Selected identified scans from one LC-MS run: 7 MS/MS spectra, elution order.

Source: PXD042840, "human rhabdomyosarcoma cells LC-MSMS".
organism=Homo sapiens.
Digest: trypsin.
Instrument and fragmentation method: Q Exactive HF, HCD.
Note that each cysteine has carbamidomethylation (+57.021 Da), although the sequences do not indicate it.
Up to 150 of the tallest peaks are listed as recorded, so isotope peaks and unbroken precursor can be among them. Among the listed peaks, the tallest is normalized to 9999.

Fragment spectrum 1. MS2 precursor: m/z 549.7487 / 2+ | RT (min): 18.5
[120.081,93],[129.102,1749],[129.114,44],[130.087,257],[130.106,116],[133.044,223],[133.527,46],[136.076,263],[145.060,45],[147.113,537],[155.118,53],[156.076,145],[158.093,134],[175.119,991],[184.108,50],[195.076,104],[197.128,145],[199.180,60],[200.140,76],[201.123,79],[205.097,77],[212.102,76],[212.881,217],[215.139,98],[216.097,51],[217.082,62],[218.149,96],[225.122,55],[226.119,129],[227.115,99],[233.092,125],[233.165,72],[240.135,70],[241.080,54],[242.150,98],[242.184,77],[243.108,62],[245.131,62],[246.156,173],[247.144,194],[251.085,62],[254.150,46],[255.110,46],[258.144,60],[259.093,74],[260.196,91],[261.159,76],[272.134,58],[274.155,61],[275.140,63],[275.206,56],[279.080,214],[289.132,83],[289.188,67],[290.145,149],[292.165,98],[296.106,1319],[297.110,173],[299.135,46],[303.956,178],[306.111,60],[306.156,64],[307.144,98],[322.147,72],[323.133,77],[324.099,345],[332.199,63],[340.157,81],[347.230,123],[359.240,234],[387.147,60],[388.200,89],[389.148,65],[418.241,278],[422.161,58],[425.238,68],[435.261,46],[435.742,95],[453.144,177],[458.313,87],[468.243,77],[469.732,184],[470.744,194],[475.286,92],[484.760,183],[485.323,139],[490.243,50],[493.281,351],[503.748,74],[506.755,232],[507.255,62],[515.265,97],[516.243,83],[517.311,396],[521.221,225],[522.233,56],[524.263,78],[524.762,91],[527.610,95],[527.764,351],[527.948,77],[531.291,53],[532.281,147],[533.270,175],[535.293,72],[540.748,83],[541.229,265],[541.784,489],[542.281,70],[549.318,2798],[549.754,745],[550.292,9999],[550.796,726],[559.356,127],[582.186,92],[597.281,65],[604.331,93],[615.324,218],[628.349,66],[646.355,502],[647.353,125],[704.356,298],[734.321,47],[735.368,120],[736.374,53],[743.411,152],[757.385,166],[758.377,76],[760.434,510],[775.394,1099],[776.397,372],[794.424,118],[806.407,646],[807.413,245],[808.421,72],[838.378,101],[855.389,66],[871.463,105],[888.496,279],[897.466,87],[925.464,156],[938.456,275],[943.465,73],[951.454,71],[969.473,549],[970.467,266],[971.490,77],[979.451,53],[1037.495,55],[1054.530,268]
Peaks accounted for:
- 129.11: imm(R)
- 133.04: a1
- 136.08: imm(Y)
- 158.09: y1-NH3
- 175.12: y1
- 272.13: y2-H2O
- 290.15: y2
- 296.11: a2
- 297.11: a2 iso1
- 324.10: b2
- 388.20: y6^2
- 418.24: y3
- 453.14: b3
- 469.73: y7^2
- 517.31: y4
- 521.22: YEEV internal
- 541.23: parent-NH3^2
- 582.19: b4
- 646.36: y5
- 647.35: y5 iso1
- 757.39: y6-H2O
- 775.39: y6
- 776.40: y6 iso1
- 938.46: y7
First choice: CYEEVKDR (confident)
Precursor error: +1.5 ppm
Bonds covered: 7 of 7
Observed mass: 1097.483 Da

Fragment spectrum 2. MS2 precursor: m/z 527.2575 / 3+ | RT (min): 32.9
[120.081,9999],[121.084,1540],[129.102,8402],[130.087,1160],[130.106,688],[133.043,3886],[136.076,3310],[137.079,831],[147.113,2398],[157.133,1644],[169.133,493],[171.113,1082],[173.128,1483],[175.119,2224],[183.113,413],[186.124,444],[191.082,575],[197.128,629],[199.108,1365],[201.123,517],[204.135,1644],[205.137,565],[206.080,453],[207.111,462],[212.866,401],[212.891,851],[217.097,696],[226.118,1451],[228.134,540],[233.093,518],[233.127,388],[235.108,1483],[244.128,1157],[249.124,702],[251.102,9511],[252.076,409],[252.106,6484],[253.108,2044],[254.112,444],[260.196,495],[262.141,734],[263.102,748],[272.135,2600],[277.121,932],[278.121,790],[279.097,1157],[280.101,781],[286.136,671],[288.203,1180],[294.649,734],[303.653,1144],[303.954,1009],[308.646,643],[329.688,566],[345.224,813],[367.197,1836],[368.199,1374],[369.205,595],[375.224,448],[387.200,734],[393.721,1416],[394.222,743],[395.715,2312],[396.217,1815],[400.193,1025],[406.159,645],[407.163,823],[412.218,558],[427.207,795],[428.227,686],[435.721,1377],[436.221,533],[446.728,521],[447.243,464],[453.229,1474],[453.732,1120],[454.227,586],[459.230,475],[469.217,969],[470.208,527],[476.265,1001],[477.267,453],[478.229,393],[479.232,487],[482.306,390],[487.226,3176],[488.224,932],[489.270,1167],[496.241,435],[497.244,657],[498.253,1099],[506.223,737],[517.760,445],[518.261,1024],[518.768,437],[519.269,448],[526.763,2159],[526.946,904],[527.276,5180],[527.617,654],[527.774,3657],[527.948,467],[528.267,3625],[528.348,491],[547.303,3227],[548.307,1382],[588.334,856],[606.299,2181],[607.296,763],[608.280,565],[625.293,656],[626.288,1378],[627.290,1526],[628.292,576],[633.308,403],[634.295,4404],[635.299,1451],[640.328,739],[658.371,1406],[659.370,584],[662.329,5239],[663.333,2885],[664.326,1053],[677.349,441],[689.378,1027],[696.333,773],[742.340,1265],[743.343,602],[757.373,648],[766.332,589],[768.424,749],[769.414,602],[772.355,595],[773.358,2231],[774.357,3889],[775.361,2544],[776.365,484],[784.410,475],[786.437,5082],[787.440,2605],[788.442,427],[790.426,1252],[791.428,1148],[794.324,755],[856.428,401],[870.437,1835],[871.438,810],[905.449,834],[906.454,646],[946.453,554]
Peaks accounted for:
- 120.08: imm(F)
- 121.08: imm(F) iso1
- 129.10: y1-H2O
- 130.09: y1-NH3
- 130.11: y1-H2O iso1
- 133.04: imm(C(cam))
- 147.11: y1
- 235.11: b4-H2O^2
- 244.13: y2-H2O
- 262.14: y2
- 272.14: b2
- 308.65: b5-H2O^2
- 375.22: y3
- 393.72: y7^2
- 394.22: y7^2 iso1
- 400.19: b3
- 412.22: PTVN internal
- 459.23: a4
- 469.22: b4-H2O
- 487.23: b4
- 489.27: y4
- 588.33: y5
- 606.30: a5
- 634.30: b5
- 635.30: b5 iso1
- 640.33: PTVNLD internal
- 689.38: y6
- 766.33: a6
- 768.42: y7-H2O
- 769.41: y7-NH3
- 786.44: y7
- 787.44: y7 iso1
- 788.44: y7 iso2
- 794.32: b6
First choice: RN[Deamidated]QSFCPTVNLDK (probable)
Precursor error: +2.9 ppm
Bonds covered: 11 of 12
Observed mass: 1578.751 Da

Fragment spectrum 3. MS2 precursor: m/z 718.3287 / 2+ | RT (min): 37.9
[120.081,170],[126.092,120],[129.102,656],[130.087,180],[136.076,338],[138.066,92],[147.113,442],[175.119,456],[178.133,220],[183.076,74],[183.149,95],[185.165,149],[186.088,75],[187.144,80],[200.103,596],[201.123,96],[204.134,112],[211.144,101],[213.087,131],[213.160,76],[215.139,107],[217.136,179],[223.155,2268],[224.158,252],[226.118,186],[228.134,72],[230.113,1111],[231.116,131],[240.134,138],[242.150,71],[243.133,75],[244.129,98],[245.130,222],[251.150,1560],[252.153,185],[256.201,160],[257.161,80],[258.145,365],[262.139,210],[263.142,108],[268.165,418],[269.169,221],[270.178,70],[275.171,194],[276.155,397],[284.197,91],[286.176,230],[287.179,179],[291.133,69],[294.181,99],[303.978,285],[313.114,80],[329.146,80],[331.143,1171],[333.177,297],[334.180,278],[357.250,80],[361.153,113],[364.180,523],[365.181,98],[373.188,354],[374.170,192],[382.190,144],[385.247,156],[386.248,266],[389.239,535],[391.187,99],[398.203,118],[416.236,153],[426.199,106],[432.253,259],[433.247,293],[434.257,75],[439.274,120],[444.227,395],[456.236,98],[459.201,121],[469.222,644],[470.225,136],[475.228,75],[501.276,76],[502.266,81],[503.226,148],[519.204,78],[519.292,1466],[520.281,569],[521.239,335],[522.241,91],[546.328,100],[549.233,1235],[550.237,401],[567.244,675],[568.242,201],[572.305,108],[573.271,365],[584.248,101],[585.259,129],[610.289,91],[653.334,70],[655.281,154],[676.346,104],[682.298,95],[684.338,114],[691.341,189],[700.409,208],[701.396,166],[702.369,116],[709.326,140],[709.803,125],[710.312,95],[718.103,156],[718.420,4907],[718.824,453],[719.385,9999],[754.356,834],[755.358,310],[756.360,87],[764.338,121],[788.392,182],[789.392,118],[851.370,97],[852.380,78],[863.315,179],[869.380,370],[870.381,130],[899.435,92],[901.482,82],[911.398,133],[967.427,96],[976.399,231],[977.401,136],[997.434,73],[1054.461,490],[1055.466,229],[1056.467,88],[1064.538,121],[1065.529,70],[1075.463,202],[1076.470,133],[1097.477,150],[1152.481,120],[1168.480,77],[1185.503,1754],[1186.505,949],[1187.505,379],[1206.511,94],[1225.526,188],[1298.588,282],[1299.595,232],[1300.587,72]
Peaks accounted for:
- 136.08: imm(Y)
- 175.12: y1
- 223.16: a2
- 224.16: a2 iso1
- 251.15: b2
- 252.15: b2 iso1
- 364.18: b3-H2O
- 365.18: b3-H2O iso1
- 382.19: b3
- 391.19: b7^2
- 469.22: y3
- 470.23: y3 iso1
- 584.25: y4
- 655.28: y5
- 682.30: b6
- 709.33: parent-H2O^2
- 754.36: y6
- 755.36: y6 iso1
- 756.36: y6 iso2
- 764.34: b7-NH3
- 851.37: y7-H2O
- 852.38: y7-H2O iso1
- 869.38: y7
- 870.38: y7 iso1
- 967.43: b9
- 997.43: y8
- 1054.46: y9
- 1055.47: y9 iso1
- 1056.47: y9 iso2
- 1168.48: y10-NH3
- 1185.50: y10
- 1186.51: y10 iso1
- 1187.51: y10 iso2
- 1298.59: y11
- 1299.60: y11 iso1
First choice: HIMGQN[Deamidated]VADYMR (confident)
Precursor error: +3.1 ppm
Bonds covered: 10 of 11
Observed mass: 1434.643 Da

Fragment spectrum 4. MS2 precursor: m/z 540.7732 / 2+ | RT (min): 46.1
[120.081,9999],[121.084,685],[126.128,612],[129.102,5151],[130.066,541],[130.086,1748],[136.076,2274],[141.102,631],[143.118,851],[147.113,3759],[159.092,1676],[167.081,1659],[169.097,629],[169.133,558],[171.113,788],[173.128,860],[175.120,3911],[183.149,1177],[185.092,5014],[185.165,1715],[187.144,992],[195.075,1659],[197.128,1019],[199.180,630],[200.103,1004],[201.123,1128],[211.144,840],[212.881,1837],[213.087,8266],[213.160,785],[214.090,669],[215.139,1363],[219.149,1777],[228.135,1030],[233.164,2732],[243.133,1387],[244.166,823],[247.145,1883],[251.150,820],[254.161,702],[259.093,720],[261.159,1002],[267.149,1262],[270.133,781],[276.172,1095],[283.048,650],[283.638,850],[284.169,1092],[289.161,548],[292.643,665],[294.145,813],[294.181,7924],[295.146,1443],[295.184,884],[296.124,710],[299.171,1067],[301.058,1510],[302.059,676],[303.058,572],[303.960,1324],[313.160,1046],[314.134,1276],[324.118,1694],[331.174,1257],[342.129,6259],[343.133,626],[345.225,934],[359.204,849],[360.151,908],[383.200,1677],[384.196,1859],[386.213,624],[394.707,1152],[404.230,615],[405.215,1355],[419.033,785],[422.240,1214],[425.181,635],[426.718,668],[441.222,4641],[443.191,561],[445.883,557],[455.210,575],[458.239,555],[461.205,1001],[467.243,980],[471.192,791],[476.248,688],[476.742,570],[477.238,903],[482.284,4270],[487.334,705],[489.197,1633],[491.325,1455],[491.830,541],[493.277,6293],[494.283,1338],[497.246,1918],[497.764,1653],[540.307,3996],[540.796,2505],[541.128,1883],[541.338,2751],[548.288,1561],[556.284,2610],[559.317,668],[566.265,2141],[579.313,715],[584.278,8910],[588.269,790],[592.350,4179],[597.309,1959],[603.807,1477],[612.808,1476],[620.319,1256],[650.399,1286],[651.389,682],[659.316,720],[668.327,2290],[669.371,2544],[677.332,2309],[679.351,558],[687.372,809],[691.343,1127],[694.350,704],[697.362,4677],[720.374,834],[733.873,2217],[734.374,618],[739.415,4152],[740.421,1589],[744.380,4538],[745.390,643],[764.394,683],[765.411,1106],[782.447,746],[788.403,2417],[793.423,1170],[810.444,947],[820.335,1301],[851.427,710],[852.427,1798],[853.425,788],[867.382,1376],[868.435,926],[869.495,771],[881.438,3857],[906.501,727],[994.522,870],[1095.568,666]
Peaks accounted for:
- 120.08: imm(F)
- 121.08: imm(F) iso1
- 129.10: y1-H2O
- 130.09: y1-NH3
- 147.11: y1
- 185.09: a2
- 195.08: b2-H2O
- 213.09: b2
- 214.09: b2 iso1
- 247.15: y4^2
- 276.17: y2-H2O
- 294.18: y2
- 295.18: y2 iso1
- 299.17: VAQ internal
- 314.13: a3
- 324.12: b3-H2O
- 342.13: b3
- 343.13: b3 iso1
- 404.23: y3-H2O
- 405.22: y3-NH3
- 422.24: y3
- 461.21: a4
- 471.19: b4-H2O
- 476.25: y4-NH3
- 489.20: b4
- 493.28: y4
- 494.28: y4 iso1
- 588.27: b5
- 592.35: y5
- 739.42: y6
- 740.42: y6 iso1
- 851.43: y7-NH3
First choice: [Delta:H(2)C(2)]-EGEFVAQFK (probable)
Precursor error: +2.9 ppm
Bonds covered: 7 of 8
Observed mass: 1079.532 Da

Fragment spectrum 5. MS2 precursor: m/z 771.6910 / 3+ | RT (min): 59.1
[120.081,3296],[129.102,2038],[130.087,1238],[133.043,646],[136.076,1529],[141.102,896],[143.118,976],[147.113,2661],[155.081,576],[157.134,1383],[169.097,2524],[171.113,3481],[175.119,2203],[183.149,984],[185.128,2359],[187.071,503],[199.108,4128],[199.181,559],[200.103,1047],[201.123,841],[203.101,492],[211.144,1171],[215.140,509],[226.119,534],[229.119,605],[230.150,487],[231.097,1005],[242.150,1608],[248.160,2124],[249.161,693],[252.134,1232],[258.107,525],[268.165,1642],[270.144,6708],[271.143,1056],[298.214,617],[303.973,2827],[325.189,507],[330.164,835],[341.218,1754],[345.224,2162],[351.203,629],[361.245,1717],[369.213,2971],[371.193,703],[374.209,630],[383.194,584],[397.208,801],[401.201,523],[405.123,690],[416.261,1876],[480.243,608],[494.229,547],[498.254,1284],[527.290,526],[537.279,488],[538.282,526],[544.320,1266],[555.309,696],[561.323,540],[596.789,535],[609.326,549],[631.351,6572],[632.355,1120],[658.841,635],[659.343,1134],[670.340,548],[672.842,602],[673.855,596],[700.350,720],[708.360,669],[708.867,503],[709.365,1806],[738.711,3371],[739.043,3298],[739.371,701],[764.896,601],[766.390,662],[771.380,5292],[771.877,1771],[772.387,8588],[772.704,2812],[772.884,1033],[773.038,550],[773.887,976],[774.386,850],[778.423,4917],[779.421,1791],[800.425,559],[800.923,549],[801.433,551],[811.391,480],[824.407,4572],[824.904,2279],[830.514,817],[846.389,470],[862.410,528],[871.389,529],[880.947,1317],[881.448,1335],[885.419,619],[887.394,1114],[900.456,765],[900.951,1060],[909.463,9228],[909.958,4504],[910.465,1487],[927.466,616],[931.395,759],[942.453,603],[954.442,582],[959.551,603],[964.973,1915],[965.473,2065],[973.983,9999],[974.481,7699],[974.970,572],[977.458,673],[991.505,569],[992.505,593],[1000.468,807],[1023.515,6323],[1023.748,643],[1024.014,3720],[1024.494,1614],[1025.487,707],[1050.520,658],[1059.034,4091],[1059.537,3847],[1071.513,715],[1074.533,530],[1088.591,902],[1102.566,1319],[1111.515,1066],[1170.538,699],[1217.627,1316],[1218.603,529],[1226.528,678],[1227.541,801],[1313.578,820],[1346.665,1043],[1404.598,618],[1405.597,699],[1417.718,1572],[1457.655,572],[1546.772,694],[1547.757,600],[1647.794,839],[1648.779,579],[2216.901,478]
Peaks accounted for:
- 120.08: imm(F)
- 133.04: imm(C(cam))
- 157.13: a2
- 175.12: y1
- 185.13: b2
- 242.15: AGL internal
- 298.21: b3
- 345.22: y3
- 371.19: LQE internal
- 405.12: SDSD internal
- 416.26: y4
- 527.29: y5-NH3
- 538.28: b5-NH3
- 544.32: y5
- 555.31: b5
- 631.35: y6
- 632.36: y6 iso1
- 670.34: b6
- 778.42: y7
- 779.42: y7 iso1
- 887.39: b8
- 909.46: y8
- 910.47: y8 iso1
- 1000.47: b9
- 1024.49: y9
- 1111.52: y10
- 1226.53: y11
- 1227.54: y11 iso1
- 1313.58: y12
- 1404.60: b13
- 1405.60: b13 iso1
First choice: AILQEN[Deamidated]GCLSDSDMFSQAGLR (probable)
Precursor error: +4.3 ppm
Bonds covered: 16 of 20
Observed mass: 2312.051 Da

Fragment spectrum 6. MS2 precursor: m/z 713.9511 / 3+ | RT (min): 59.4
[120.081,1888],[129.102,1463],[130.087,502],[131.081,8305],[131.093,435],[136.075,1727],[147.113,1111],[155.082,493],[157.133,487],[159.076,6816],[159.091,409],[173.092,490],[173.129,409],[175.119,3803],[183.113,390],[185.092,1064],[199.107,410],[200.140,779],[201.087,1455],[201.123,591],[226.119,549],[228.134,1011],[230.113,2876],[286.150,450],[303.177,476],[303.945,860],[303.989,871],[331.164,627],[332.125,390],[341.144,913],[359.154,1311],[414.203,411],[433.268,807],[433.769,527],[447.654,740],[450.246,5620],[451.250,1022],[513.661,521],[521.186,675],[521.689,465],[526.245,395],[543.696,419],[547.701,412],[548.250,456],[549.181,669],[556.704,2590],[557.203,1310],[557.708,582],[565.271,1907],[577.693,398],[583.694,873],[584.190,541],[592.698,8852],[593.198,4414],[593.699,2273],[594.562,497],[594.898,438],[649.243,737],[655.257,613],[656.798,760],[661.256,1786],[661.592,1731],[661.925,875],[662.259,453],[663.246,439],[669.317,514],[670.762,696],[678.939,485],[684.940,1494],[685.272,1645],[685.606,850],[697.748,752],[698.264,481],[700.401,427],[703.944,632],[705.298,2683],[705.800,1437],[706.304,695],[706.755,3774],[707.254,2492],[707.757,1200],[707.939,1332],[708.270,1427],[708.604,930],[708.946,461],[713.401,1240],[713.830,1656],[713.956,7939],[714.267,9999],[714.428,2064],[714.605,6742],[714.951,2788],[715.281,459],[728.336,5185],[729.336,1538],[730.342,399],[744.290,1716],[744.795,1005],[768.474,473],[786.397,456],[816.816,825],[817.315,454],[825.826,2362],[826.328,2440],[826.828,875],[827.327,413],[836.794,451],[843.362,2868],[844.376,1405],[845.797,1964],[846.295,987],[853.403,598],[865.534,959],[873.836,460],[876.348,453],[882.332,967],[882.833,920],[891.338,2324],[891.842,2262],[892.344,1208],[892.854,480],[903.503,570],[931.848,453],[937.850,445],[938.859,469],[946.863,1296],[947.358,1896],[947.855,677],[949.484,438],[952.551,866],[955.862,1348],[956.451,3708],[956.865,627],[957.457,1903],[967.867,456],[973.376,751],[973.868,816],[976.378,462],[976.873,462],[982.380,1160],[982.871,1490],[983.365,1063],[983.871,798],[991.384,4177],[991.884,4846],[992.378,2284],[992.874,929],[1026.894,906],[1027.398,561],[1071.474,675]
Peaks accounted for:
- 120.08: imm(F)
- 131.08: a2
- 136.08: imm(Y)
- 159.08: b2
- 173.09: AE-CO internal
- 175.12: y1
- 201.09: AE internal
- 230.11: b3
- 286.15: y2-NH3
- 303.18: y2
- 332.13: AEM internal
- 341.14: b4-H2O
- 359.15: b4
- 450.25: y3
- 451.25: y3 iso1
- 548.25: y4-NH3
- 565.27: y4
- 661.26: y16^3
- 661.59: y16^3 iso1
- 661.93: y16^3 iso2
- 662.26: y16^3 iso3
- 684.94: y17^3
- 685.27: y17^3 iso1
- 685.61: y17^3 iso2
- 707.94: parent-H2O^3
- 708.27: parent-H2O^3 iso1
- 708.60: parent-H2O^3 iso2
- 728.34: y5
- 729.34: y5 iso1
- 730.34: y5 iso2
- 744.29: y12^2
- 744.80: y12^2 iso1
- 816.82: y13-H2O^2
- 817.32: y13-H2O^2 iso1
- 825.83: y13^2
- 826.33: y13^2 iso1
- 826.83: y13^2 iso2
- 827.33: y13^2 iso3
- 843.36: y6
- 882.33: y14-H2O^2
- 882.83: y14-H2O^2 iso1
- 891.34: y14^2
- 891.84: y14^2 iso1
- 892.34: y14^2 iso2
- 946.86: y15-H2O^2
- 947.36: y15-NH3^2
- 947.86: y15-NH3^2 iso1
- 955.86: y15^2
- 956.45: y7
- 957.46: y7 iso1
- 982.38: y16-H2O^2
- 991.38: y16^2
- 991.88: y16^2 iso1
- 992.38: y16^2 iso2
- 992.87: y16^2 iso3
- 1026.89: y17^2
- 1027.40: y17^2 iso1
First choice: SAAEMYGSSFDLDYDFQR and a calcium ion in place of two protons (+37.947 Da), position not fixed by the fragments (probable)
Observed mass: 2138.831 Da

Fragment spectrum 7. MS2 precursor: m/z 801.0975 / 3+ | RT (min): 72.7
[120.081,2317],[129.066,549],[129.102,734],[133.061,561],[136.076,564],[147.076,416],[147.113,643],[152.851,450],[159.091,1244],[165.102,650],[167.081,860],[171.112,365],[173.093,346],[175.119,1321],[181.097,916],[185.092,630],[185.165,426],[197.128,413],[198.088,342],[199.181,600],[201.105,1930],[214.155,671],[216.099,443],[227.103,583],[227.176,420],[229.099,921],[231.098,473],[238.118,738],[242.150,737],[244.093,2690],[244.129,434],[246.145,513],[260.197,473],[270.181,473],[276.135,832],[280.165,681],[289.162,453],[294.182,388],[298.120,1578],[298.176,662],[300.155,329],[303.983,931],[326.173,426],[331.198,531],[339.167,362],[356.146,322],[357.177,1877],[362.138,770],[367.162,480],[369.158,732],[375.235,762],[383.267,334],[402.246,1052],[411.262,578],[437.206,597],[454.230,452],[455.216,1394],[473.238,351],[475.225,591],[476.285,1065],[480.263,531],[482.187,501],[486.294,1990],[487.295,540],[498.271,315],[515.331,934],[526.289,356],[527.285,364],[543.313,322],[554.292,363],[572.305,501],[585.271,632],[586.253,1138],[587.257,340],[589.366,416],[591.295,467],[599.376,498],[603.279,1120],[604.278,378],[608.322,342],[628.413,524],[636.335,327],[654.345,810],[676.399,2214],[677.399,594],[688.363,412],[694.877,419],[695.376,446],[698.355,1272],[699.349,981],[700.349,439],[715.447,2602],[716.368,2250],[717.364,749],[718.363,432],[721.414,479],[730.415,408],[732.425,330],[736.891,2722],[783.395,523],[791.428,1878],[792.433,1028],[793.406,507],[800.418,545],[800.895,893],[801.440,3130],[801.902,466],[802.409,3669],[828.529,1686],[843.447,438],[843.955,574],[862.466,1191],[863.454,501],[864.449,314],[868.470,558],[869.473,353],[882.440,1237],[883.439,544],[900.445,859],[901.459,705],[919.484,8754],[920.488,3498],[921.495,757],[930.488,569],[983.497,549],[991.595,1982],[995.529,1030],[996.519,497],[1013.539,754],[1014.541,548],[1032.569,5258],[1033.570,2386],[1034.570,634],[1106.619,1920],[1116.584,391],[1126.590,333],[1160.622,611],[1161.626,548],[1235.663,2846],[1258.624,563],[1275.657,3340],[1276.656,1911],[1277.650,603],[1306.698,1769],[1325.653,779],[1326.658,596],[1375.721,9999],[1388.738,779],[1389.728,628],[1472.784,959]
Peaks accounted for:
- 175.12: y1
- 214.16: a2
- 242.15: b2
- 244.09: GAD internal
- 280.17: LPS-H2O internal
- 298.18: LPS internal
- 326.17: b3-NH3
- 357.18: LN[Deamidated]Q internal
- 362.14: TEM internal
- 375.24: y3
- 411.26: LPSI internal
- 454.23: b4-H2O
- 455.22: b4-NH3
- 475.23: LTEM internal
- 476.29: y4
- 526.29: PSILN[Deamidated] internal
- 572.31: y11-NH3^2
- 585.27: b5-H2O
- 586.25: b5-NH3
- 587.26: b5-NH3 iso1
- 589.37: y5
- 603.28: b5
- 604.28: b5 iso1
- 654.35: PSILN[Deamidated]Q internal
- 676.40: y6
- 677.40: y6 iso1
- 694.88: y13^2
- 695.38: y13^2 iso1
- 698.36: b6-H2O
- 699.35: b6-NH3
- 700.35: b6-NH3 iso1
- 716.37: b6
- 791.43: y7
- 792.43: y7 iso1
- 843.45: y16^2
- 843.96: y16^2 iso1
- 862.47: y8
- 882.44: b8-H2O
- 883.44: b8-H2O iso1
- 900.45: b8
- 901.46: y9-H2O
- 919.48: y9
- 920.49: y9 iso1
- 921.50: y9 iso2
- 995.53: b9-H2O
- 996.52: b9-NH3
- 1013.54: b9
- 1014.54: b9 iso1
- 1032.57: y10
- 1033.57: y10 iso1
- 1034.57: y10 iso2
- 1160.62: y11
- 1161.63: y11 iso1
- 1258.62: y12-NH3
- 1275.66: y12
- 1276.66: y12 iso1
- 1277.65: y12 iso2
- 1388.74: y13
First choice: QLTEMLPSILN[Deamidated]QLGADSLTSLR (confident)
Precursor error: +5.7 ppm
Bonds covered: 16 of 21
Observed mass: 2400.271 Da